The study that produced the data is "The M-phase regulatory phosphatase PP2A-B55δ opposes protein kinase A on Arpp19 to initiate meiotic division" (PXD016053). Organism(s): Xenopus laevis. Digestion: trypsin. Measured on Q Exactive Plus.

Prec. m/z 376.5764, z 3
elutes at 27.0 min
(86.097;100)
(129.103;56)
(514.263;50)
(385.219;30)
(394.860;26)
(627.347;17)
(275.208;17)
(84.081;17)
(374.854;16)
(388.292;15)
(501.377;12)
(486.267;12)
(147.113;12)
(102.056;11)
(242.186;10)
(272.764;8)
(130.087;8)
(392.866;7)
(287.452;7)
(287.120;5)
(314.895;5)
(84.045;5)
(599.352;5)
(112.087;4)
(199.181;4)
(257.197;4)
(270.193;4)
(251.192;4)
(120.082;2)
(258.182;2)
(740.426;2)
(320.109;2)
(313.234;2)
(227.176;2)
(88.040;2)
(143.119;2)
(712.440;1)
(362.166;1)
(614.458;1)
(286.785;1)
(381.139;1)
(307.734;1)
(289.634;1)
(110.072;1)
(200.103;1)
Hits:
- RLDELLLKK	0.99
Mods: none
Chemical formula: C51H94N14O14
Mass error: -0.0 ppm
Explained intensity: 82%
Bonds covered: 7 of 8
Protein: Serine/threonine protein phosphatase 2A regulatory subunit (ppp2r5b.L, Q6DFL3)
Organism: Xenopus laevis
Order taken from the database: R1-L2
Annotated peaks:
E-H2O immonium 84.05
K-NH3 immonium 84.08
L/I immonium 86.10
D immonium 88.04
E immonium 102.06
R-NH3 immonium 112.09
y1-H2O+ 129.10
y1-NH3+ 130.09
y1+ 147.11
LL-CO internal 199.18
LL internal 227.18
LK internal 242.19
y4++ 251.19
y2-H2O+ 257.20
y2-NH3+ 258.18
b2+ 270.19
y2+ 275.21
y5++ 307.73
b3+ 385.22
y3+ 388.29
a4+ 486.27
y4+ 501.38
b4+ 514.26
a5+ 599.35
y5+ 614.46
b5+ 627.35
a6+ 712.44
b6+ 740.43